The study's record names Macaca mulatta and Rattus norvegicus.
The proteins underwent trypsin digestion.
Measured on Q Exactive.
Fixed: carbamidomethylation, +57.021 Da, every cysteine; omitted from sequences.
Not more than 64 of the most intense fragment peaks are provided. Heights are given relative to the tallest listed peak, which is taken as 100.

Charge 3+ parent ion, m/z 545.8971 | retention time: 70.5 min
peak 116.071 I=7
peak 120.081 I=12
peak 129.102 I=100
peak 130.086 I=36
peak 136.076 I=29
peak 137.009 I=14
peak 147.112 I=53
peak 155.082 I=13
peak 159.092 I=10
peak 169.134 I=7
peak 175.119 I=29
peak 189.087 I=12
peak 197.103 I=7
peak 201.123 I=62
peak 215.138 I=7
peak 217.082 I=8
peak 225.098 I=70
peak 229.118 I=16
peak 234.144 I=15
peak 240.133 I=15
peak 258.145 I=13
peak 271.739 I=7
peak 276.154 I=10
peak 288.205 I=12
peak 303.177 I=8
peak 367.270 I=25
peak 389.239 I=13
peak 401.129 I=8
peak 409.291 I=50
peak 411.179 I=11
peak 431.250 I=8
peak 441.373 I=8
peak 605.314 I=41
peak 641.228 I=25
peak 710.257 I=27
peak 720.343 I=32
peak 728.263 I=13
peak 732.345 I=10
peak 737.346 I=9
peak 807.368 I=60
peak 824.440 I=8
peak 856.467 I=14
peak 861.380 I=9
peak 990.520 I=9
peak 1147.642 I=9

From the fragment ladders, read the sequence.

Precursor m/z 545.8971, charge 3+, neutral mass 1634.669 Da.

Take water plus a proton (19.018) as the start and read the y series from the C-terminus:
y1 147.112: +128.094 = K
y2 276.154: +129.042 = E
y3 389.239: +113.085 = L/I
y5 605.314: +216.075 = possibly D + T, or E + S (order not shown)
y6 720.343: +115.029 = D
y7 807.368: +87.025 = S
Subtracting the last y ion from MH+: 828.31 = an unassigned stretch

From the N-terminus, the b series, with one proton (1.007) as its origin:
b2 225.098: +224.091 = possibly H + S (order not shown)
b3 411.179: +186.081 = W
b5 641.228: +230.049 = maybe D + D
b6 728.263: +87.035 = S

From b 728.263, y 807.368 and the neutral mass: 101.05 = T

Together the steps give [224.091 Da]W[230.049 Da]STSD[216.075 Da]LEK, with each open stretch written as its mass. Each L may be isoleucine.

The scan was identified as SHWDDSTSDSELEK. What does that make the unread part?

224.091: SH, 224.091 by calculation
230.049: DD, 230.054 by calculation
216.075: SE, 216.075 by calculation
The whole peptide comes to 1634.670 Da, against 1634.669 measured.

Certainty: 99%
Assigned peaks: y1 (147.11) | y2 (276.15) | y3 (389.24) | y5 (605.31) | y6 (720.34) | y7 (807.37) | b2 (225.10) | b3 (411.18) | b5 (641.23) | b6 (728.26) | y1-H2O (129.10) | y1-NH3 (130.09) | y2-H2O (258.15) | b6-H2O (710.26) | a2 (197.10) | int(ST) (189.09) | int(SE) (217.08) | imm W (159.09)